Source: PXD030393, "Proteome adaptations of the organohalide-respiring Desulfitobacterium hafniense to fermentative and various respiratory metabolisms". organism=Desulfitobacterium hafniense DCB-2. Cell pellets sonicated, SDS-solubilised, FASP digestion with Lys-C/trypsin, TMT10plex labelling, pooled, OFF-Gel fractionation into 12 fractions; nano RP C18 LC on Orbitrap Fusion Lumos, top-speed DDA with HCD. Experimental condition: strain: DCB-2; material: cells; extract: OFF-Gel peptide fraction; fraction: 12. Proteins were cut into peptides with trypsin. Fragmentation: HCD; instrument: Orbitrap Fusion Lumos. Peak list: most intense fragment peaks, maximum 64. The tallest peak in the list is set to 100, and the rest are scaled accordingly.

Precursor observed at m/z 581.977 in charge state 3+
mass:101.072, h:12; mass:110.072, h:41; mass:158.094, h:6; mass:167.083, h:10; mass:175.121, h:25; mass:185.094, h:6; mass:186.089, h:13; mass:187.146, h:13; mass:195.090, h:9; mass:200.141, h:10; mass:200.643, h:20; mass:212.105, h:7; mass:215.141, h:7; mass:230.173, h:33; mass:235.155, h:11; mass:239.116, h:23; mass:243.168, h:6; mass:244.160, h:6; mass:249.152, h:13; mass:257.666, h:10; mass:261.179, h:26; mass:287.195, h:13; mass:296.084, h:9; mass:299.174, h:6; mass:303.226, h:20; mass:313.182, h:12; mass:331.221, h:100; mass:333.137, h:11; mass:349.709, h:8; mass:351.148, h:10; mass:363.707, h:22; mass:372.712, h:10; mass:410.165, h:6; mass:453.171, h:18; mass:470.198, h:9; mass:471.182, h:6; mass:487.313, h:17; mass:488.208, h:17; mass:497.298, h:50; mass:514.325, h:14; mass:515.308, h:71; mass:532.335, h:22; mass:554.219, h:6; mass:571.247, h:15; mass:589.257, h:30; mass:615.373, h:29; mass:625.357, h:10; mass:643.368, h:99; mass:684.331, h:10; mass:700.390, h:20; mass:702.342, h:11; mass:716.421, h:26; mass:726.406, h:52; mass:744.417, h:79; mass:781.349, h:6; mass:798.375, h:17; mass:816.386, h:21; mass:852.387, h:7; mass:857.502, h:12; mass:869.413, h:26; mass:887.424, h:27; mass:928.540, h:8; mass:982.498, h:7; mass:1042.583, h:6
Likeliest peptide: (tmt)-TPSQTLANLTH(ox)C(cam)R
Confidence in the match: 75%
Close rivals: other, probability 25%
What each peak is: 175.121 -> y1, 488.208 -> y3, 589.257 -> y4, 702.342 -> y5, 816.386 -> y6, 887.424 -> y7, 331.221 -> b1, 515.308 -> b3, 643.368 -> b4, 744.417 -> b5, 857.502 -> b6, 928.540 -> b7, 1042.583 -> b8, 158.094 -> y1-NH3, 470.198 -> y3-H2O, 471.182 -> y3-NH3, 571.247 -> y4-H2O, 684.331 -> y5-H2O, 798.375 -> y6-H2O, 869.413 -> y7-H2O, 982.498 -> y8-H2O, 497.298 -> b3-H2O, 625.357 -> b4-H2O, 726.406 -> b5-H2O, 303.226 -> a1, 487.313 -> a3, 615.373 -> a4, 716.421 -> a5, 167.083 -> internal PS-H2O, 185.094 -> internal PS, 186.089 -> internal AN, 187.146 -> internal TL-CO, 215.141 -> internal TL, 299.174 -> internal LAN, 101.072 -> Q immonium, 110.072 -> H immonium, 230.173 -> cleaved tag